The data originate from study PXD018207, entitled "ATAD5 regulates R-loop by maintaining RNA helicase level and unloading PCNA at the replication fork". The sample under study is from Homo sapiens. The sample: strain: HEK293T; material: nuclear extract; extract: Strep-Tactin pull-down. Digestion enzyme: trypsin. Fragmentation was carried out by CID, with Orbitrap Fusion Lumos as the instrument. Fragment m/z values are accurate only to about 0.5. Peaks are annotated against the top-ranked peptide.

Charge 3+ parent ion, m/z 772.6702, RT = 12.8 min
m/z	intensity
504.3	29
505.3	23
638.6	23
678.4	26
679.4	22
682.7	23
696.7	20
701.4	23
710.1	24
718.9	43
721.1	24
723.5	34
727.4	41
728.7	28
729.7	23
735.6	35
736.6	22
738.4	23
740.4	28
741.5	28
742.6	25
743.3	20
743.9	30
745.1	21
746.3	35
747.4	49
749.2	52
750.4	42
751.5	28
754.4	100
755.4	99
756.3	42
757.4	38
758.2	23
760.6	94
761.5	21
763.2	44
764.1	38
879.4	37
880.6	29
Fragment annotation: [(749.2, "y6+"), (879.4, "b9+")]
Assignment: ASGDFC[+57.0215]SPGEGM[+15.9949]EILQQVC[+57.0215]SK [weak, 60%]; or anything else [weak, 40%]
Precursor neutral mass: 2314.989 Da